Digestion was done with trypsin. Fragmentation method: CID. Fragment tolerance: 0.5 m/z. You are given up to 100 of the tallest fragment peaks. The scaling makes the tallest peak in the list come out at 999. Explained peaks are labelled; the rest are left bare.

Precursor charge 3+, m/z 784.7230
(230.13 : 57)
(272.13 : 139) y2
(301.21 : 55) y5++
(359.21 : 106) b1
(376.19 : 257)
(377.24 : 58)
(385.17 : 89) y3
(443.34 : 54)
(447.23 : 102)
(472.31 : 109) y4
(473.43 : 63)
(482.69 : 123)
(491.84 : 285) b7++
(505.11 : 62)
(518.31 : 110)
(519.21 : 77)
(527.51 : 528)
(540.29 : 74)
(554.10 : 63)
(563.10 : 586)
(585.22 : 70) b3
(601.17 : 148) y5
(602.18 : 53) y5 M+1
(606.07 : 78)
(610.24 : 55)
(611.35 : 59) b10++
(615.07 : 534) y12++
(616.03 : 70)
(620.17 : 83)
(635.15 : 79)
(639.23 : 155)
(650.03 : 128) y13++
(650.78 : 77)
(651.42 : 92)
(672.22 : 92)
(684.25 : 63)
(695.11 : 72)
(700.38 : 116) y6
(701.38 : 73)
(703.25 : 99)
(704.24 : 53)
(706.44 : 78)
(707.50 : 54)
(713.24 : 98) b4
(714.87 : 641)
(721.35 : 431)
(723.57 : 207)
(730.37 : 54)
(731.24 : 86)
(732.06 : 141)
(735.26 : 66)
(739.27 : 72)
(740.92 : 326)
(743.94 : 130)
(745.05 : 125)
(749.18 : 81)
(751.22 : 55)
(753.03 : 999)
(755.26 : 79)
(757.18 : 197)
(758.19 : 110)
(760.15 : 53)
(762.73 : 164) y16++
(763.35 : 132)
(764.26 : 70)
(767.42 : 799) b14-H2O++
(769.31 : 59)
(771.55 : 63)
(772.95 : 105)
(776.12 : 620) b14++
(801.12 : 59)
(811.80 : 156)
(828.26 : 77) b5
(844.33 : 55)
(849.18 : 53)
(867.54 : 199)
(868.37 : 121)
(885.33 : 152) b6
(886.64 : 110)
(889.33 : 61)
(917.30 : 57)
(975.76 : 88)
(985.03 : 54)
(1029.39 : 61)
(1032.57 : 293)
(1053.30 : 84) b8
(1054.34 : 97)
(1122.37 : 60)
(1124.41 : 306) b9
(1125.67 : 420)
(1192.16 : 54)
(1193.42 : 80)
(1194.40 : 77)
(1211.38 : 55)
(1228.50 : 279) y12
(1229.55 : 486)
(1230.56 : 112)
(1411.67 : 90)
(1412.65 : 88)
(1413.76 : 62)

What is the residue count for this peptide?
Peptide length = 21 residues.

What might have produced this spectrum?
- (+229.16)-EPEQDGPAAPADGSTVESLPR (prob. 99%)